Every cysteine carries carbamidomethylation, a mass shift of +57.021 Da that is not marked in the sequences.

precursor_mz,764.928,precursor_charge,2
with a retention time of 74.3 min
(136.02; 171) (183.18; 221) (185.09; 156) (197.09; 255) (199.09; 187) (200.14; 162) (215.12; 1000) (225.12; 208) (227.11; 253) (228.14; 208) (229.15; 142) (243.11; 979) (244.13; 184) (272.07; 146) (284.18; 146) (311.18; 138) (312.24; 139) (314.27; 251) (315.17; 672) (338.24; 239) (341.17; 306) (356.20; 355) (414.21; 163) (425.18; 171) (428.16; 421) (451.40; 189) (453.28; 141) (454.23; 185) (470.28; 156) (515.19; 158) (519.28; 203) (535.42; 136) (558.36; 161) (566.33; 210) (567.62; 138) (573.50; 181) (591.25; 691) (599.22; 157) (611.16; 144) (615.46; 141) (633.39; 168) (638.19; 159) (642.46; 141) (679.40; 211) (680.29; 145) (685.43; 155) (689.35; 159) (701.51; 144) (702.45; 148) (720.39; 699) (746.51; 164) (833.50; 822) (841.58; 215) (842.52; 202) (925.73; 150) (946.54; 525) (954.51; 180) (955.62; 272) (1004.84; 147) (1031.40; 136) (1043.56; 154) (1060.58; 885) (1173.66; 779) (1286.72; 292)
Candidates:
- ELLLNLIEYLCK[Label:13C(6)15N(2)]	almost certain, 99%
PTMs: a heavy SILAC label on K12
Theoretical neutral mass: 1527.8462 Da
Explained intensity: 55%
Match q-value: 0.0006
Protein: Carboxypeptidase D (CPD, O75976)
Protein positions: 572-583
Order not fixed by the main ion series: E1-L2, C11-K12
Peak annotations:
215.12: a2
243.11: b2
1060.58: y8
833.50: y6
1173.66: y9
720.39: y5
591.25: y4
315.17: y2
946.54: y7
428.16: y3
356.20: b3
1286.72: y10
338.24: b3-H2O
679.40: b6-NH3
566.33: b5-NH3
225.12: b2-H2O
451.40: b4-H2O
136.02: imm. Y
1043.56: y8-NH3

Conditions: Taxonomy: Homo sapiens. The proteins underwent trypsin digestion. Fragmentation by HCD; spectra measured on Orbitrap Ascend. Fragments were measured at unit resolution, so match them within 0.5 m/z.